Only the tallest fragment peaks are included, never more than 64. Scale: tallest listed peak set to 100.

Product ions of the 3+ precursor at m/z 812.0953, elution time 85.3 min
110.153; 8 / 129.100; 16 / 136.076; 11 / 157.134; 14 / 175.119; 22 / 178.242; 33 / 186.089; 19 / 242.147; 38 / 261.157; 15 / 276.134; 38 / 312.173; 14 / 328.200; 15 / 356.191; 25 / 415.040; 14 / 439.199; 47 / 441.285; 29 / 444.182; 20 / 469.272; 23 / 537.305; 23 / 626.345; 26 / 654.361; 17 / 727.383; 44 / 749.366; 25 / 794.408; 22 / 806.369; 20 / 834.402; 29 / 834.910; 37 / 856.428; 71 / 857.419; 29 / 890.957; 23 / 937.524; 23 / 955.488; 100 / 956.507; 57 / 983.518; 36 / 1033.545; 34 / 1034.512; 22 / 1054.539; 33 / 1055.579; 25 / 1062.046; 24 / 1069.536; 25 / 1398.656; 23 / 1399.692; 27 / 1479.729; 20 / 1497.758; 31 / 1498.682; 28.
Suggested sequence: LAGAGVGQIGIVDNDVVETSNLHR (fairly confident)
Modifications: none | Cleavages seen: 11 of 23 | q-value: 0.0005 | Neutral mass: 2433.264 Da
What each peak is: y1 +R (175.119), y2 +H (312.173), y5 +SNL (626.345), y6 +T (727.383), y7 +E (856.428), y8 +V (955.488), y12 (1398.656), y13 +V (1497.758), y13++ (749.366), y16++ +IGI (890.957), y18++ +GQ (983.518), b3 +LAG (242.147), b6 +AGV (469.272), b8 +GQ (654.361), y13-H2O (1479.729), a2 (157.134), internal GQ (186.089), internal GQIG (356.191)

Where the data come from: Conditions of this sample: organism: Saccharomyces cerevisiae. Enzyme: trypsin. Which fragmentation method? HCD.